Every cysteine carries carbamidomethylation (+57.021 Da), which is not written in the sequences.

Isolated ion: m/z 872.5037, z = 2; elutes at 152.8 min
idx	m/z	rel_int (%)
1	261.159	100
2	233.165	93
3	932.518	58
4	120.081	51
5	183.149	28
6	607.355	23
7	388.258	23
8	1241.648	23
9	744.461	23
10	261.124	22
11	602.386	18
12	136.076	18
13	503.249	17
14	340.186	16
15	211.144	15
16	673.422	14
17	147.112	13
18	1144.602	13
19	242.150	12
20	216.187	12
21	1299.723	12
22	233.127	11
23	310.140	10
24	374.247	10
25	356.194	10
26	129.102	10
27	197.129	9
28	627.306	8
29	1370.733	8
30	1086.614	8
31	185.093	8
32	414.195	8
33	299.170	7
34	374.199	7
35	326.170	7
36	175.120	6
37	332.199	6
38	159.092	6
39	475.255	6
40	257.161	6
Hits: {"IFIAGGVENVAATIGAIK": "near certain"}
Modified residues: none
Precursor mass error: -0.1 ppm
Explained intensity: 55%
Cleavages seen: 9 of 17
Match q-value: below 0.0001
From protein: Transcriptional regulator (PMI1540, B4EXX3)
Location: 292-309
Species: Proteus mirabilis
Peak labels: {"120.08": "immonium F", "129.10": "y1-H2O", "147.11": "y1", "233.17": "a2", "242.15": "int. IAG", "261.16": "b2", "299.17": "int. IAGG", "332.20": "int. FIA", "356.19": "int. NVAA", "374.25": "b3", "388.26": "y4", "414.20": "int. ENVA", "602.39": "y6", "673.42": "y7", "744.46": "y8", "1086.61": "y11", "1299.72": "y14"}
Further peaks fit a co-eluting peptide: YPIEPPDPIDAITFR, charge 2, m/z 872.45; its peaks: y1 175.12, b2 261.12, b4 503.25, y5 607.36, y8 932.52, y10 1144.60, y11 1241.65

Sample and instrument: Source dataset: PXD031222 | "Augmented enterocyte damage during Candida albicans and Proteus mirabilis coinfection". Species in the dataset: Candida albicans and Proteus mirabilis HI4320. Experimental condition: strain: HI4320; medium: KBM cell culture medium; treatment: none (unconditioned medium); time: 5 h. Proteolysis: trypsin. The measurements were made on Q Exactive HF.